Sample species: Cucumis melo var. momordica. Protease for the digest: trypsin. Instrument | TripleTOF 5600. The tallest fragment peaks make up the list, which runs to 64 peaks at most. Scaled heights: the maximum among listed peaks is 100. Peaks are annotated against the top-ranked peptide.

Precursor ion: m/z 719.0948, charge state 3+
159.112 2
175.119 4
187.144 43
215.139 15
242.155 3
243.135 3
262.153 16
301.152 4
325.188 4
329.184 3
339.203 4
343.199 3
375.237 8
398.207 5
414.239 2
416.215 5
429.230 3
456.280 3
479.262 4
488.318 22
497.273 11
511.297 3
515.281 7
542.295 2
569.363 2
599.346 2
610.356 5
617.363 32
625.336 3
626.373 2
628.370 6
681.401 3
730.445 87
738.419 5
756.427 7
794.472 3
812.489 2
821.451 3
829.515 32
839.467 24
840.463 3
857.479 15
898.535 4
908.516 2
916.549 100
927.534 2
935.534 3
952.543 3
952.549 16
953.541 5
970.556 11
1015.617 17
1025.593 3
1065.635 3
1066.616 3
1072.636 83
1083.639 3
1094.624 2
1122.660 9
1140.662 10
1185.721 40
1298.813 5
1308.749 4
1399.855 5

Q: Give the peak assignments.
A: y8+ (916.549), y6+ (730.445), y10+ (1072.636), a2+ (187.144), y11+ (1185.721), y5+ (617.363), y7+ (829.515), b8-H2O+ (839.467), y4+ (488.318), y9+ (1015.617), b9-H2O+ (952.549), y2+ (262.153), b2+ (215.139), b8+ (857.479), b5-H2O+ (497.273), b9+ (970.556), b11+ (1140.662), b11-H2O+ (1122.660), y3+ (375.237), b5+ (515.281), b7+ (756.427), b6+ (628.370), b4-H2O+ (398.207), y12+ (1298.813), y13+ (1399.855), b6-H2O+ (610.356), b7-H2O+ (738.419), b4+ (416.215), b9-NH3+ (953.541), int. LQT-H2O (325.188), b13-H2O+ (1308.749), int. NSV (301.152), y8-H2O+ (898.535), y1+ (175.119), b3+ (329.184), int. LQT (343.199), b10+ (1083.639), int. IE (243.135), b10-NH3+ (1066.616), b10-H2O+ (1065.635), int. LQTL (456.280), y5-H2O+ (599.346), y7-NH3+ (812.489)

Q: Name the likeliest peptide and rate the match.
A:
* TINSVLQTLLGVSVIEILSR | 99%